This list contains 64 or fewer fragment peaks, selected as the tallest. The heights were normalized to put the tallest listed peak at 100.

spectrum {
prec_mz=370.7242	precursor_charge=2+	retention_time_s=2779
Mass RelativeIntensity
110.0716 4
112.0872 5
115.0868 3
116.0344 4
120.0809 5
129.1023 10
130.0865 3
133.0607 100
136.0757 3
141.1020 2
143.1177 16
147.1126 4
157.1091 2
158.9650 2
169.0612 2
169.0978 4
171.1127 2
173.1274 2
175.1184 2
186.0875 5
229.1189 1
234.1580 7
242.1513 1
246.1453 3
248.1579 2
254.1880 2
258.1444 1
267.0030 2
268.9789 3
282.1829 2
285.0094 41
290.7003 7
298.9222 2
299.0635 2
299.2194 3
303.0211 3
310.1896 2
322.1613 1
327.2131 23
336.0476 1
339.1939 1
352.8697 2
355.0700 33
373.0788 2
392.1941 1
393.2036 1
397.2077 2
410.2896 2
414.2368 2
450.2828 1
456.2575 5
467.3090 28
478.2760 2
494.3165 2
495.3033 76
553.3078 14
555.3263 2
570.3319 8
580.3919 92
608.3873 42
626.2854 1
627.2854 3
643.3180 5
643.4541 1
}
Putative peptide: GIRPAIN, 70%
Neutral mass: 739.434 Da
What each peak is: Imm-R-NH3 = 112.0872 | y1-NH3+ = 116.0344 | y1+ = 133.0607 | internal-PA-CO = 141.1020 | a2+ = 143.1177 | internal-PA = 169.0978 | b2+ = 171.1127 | y2-NH3+ = 229.1189 | y2+ = 246.1453 | b5++ = 248.1579 | internal-PAI = 282.1829 | a3+ = 299.2194 | b3-NH3+ = 310.1896 | b3+ = 327.2131 | y4-NH3+ = 397.2077 | y4+ = 414.2368 | a5+ = 467.3090 | b5-NH3+ = 478.2760 | b5+ = 495.3033 | y5-NH3+ = 553.3078 | y5+ = 570.3319 | a6+ = 580.3919 | b6+ = 608.3873

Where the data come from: The sample was obtained from Saccharomyces cerevisiae. Sample conditions: material: mitochondria. Digestion: trypsin. Recorded on Orbitrap Exploris 480.